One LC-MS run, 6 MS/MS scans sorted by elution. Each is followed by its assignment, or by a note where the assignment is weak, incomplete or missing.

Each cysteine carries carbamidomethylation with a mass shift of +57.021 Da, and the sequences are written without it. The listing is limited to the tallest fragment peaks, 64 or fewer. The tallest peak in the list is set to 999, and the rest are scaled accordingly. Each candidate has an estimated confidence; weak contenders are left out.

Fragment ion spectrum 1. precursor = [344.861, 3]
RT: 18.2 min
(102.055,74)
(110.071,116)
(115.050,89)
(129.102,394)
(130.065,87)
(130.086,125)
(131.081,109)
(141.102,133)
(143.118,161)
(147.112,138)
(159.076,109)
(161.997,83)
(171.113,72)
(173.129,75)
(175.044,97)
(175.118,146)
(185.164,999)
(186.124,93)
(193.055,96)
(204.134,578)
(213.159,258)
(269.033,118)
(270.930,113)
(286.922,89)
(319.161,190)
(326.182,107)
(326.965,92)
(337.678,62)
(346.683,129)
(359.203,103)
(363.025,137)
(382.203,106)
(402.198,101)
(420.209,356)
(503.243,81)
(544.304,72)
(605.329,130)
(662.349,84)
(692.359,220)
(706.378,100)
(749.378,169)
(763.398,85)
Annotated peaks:
| m/z | ion |
|---|---|
| 147.112 | y1+ |
| 204.134 | y2+ |
| 319.161 | y3+ |
| 420.209 | y4+ |
| 662.349 | y5+ |
| 749.378 | y6+ |
| 213.159 | b2+ |
| 129.102 | y1-H2O+ |
| 130.086 | y1-NH3+ |
| 186.124 | y2-H2O+ |
| 402.198 | y4-H2O+ |
| 185.164 | a2+ |
| 131.081 | internal-AS-CO |
| 143.118 | internal-VA-CO |
| 159.076 | internal-AS |
| 171.113 | internal-VA |
Plausible peptides:
1. LVASK[GG]TDGK, 0.99
Calculated monoisotopic mass: 1031.5611 Da
Share of listed intensity explained: 59%
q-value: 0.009

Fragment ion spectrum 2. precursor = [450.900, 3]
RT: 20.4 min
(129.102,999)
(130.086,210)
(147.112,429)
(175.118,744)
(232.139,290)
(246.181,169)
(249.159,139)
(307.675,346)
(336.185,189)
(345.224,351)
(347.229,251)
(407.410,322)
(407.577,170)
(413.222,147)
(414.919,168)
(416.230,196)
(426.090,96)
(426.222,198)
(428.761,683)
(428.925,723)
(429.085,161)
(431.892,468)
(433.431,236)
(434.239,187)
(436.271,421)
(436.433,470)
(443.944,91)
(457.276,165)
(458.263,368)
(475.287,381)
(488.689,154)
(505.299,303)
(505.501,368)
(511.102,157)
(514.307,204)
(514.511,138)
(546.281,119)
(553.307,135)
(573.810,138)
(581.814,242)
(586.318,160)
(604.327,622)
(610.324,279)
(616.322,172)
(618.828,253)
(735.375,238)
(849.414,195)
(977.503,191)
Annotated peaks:
| m/z | ion |
|---|---|
| 147.112 | y1+ |
| 246.181 | y2+ |
| 347.229 | y3+ |
| 475.287 | y4+ |
| 604.327 | y5+ |
| 735.375 | y6+ |
| 849.414 | y7+ |
| 977.503 | y8+ |
| 610.324 | y9++ |
| 616.322 | b4+ |
| 129.102 | y1-H2O+ |
| 130.086 | y1-NH3+ |
| 457.276 | y4-H2O+ |
| 458.263 | y4-NH3+ |
| 586.318 | y5-H2O+ |
Plausible peptides:
1. MK[GG]KNMEQTVK, 0.55
2. MKK[GG]NMEQTVK, 0.45
These differ only in where the modification sits.

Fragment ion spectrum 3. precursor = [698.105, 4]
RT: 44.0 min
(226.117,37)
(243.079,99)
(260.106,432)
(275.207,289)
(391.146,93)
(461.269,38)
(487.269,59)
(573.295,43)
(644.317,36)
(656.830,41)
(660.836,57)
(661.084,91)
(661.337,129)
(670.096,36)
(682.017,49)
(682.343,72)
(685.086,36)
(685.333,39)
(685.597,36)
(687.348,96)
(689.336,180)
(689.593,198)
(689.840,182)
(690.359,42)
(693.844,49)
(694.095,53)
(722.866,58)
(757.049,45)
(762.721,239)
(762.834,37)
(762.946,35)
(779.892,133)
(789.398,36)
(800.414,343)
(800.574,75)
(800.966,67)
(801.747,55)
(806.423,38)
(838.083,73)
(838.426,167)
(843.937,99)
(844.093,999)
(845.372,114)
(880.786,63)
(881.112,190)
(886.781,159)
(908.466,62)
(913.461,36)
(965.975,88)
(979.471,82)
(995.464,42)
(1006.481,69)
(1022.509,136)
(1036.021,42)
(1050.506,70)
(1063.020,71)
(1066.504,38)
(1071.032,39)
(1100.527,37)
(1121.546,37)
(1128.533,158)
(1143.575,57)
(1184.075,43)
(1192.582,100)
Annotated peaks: no ion series assigned
Plausible peptides: unidentified

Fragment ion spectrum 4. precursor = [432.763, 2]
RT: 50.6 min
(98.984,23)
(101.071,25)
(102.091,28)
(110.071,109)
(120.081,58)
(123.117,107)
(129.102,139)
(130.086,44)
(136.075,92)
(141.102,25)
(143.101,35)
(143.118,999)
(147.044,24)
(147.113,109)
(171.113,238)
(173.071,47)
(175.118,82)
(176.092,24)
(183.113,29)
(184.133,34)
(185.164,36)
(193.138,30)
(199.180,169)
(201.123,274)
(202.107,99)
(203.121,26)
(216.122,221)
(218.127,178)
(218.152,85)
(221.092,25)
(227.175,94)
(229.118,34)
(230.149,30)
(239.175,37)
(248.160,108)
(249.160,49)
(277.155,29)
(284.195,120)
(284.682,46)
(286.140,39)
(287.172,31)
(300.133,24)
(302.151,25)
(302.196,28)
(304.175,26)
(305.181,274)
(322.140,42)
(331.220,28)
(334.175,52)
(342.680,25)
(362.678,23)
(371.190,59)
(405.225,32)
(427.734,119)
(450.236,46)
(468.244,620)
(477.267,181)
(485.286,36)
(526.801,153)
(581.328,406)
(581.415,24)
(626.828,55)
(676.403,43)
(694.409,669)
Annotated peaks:
| m/z | ion |
|---|---|
| 147.113 | y1+ |
| 248.160 | y2+ |
| 305.181 | y3+ |
| 468.244 | y4+ |
| 581.328 | y5+ |
| 694.409 | y6+ |
| 171.113 | b2+ |
| 284.195 | b3+ |
| 129.102 | y1-H2O+ |
| 130.086 | y1-NH3+ |
| 230.149 | y2-H2O+ |
| 287.172 | y3-H2O+ |
| 450.236 | y4-H2O+ |
| 676.403 | y6-H2O+ |
| 143.118 | a2+ |
| 199.180 | internal-IL-CO |
| 221.092 | internal-YG |
| 227.175 | internal-IL |
| 249.160 | internal-LY-CO |
| 277.155 | internal-LY |
| 322.140 | internal-YGT |
| 334.175 | internal-LYG |
| 136.075 | imm. Y |
Plausible peptides:
1. GILLYGTK, 0.95
Calculated monoisotopic mass: 863.5117 Da
Share of listed intensity explained: 63%
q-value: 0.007

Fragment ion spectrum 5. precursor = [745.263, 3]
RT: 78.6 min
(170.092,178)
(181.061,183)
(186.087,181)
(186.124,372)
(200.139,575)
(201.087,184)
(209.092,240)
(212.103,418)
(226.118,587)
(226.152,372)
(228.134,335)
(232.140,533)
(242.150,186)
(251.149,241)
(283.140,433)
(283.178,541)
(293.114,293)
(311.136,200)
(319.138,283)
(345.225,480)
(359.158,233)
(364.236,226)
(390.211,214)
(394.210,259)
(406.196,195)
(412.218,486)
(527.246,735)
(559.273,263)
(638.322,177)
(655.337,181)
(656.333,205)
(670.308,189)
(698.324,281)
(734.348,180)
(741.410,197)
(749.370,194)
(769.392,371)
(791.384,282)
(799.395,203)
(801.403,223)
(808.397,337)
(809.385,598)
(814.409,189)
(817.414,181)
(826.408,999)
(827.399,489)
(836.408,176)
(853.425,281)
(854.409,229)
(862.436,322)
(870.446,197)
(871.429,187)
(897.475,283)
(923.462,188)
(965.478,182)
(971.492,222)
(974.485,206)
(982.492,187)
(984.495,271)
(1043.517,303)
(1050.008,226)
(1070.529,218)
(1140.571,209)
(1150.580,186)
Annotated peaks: no ion series assigned
Plausible peptides: none found

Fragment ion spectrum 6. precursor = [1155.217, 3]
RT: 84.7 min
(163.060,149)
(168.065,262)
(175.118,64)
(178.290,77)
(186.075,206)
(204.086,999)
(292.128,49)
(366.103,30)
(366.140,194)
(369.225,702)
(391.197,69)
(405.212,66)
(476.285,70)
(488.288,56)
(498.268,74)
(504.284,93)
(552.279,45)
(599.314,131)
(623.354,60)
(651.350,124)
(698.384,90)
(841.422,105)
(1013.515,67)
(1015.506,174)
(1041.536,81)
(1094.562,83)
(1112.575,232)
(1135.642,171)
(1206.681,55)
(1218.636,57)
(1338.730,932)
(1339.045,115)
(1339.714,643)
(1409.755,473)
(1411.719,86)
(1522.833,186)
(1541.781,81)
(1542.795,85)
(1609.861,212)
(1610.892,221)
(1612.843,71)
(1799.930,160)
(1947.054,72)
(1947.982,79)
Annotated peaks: no ion series assigned
Plausible peptides: no confident match

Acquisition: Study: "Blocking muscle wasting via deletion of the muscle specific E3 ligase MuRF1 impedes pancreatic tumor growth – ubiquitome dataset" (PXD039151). Organism of origin: Mus musculus. Experimental condition: material: tibialis anterior muscle (pooled); extract: diGly (K-ε-GG) ubiquitin remnant peptide enrichment. The enzyme used for digestion was trypsin. Mass spectrometer Orbitrap Fusion Lumos, fragmentation HCD.